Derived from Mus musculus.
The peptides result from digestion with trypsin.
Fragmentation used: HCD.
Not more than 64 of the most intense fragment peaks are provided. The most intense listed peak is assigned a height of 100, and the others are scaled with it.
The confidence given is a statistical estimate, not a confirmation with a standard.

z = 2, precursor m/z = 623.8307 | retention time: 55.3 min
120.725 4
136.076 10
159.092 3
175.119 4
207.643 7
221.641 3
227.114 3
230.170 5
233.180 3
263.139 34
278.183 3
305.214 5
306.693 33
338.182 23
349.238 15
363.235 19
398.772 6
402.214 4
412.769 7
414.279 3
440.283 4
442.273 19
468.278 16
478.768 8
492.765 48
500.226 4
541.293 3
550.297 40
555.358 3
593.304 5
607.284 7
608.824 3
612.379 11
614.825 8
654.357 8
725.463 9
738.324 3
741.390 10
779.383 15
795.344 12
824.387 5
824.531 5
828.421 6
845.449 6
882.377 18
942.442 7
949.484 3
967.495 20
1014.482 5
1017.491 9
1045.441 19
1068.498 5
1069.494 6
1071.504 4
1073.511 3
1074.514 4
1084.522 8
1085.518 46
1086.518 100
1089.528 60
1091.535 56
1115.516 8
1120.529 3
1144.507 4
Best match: (tmtpro)-YWSSRPF 98%
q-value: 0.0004
From protein: Protein rogdi homolog (Rogdi, Q3TDK6)
Position in protein: 281-287
Protein's organism: Mus musculus
Neutral mass: 1245.647 Da
Residues the ladder does not order: none
Fragment annotation:
136.076  Y immonium
159.092  W immonium
263.139  y2+
305.214  whole tag
402.214  y3-NH3+
440.283  a1+
468.278  b1+
492.765  b5++
541.293  b6++
593.304  y5+
614.825  prec-H2O++
654.357  b2+
741.390  b3+
779.383  y6+
828.421  b4+
967.495  b5-NH3+